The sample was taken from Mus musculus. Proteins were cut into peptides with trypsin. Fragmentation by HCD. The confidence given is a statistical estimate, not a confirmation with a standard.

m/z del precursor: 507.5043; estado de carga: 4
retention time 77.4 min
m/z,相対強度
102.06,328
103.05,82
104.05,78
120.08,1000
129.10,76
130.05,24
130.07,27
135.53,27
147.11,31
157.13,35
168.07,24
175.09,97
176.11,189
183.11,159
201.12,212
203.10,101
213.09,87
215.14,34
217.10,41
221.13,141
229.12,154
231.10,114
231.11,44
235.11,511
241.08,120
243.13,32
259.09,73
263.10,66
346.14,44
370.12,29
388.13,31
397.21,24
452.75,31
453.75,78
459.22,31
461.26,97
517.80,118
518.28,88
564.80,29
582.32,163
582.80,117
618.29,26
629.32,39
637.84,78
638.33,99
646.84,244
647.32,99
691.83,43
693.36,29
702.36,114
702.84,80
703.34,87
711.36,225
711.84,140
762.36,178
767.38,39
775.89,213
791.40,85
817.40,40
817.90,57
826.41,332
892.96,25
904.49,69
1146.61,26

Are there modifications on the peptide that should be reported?
Negative.

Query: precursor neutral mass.
With 1.00728 as the proton mass, (m/z − 1.00728) × 4 = 2025.988 Da.

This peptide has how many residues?
16 residues.

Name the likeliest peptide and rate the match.
LDFTEEEELLSRRMMK
Confidence in the match: confident, 99%

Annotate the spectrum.
102.06 (imm E), 104.05 (imm M), 120.08 (imm F), 129.10 (y1-H2O), 147.11 (y1), 201.12 (a2), 203.10 (internal-TE-CO), 213.09 (internal-TE-H2O), 215.14 (internal-EL-CO), 229.12 (b2), 231.10 (internal-TE), 235.11 (internal-DF-CO), 241.08 (internal-EE-H2O), 243.13 (internal-EL), 259.09 (internal-EE), 263.10 (internal-DF), 370.12 (internal-EEE-H2O), 388.13 (internal-EEE), 452.75 (y7-NH3 2+), 459.22 (b4-H2O), 461.26 (y7 2+), 517.80 (y8 2+), 582.32 (y9 2+), 637.84 (y10-H2O 2+), 638.33 (y10-NH3 2+), 646.84 (y10 2+), 702.36 (y11-H2O 2+), 711.36 (y11 2+), 767.38 (y12-NH3 2+), 775.89 (y12 2+), 791.40 (y6-NH3), 817.40 (y13-H2O 2+), 817.90 (y13-NH3 2+), 826.41 (y13 2+), 904.49 (y7-NH3), 1146.61 (y9-NH3)

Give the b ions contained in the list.
b2.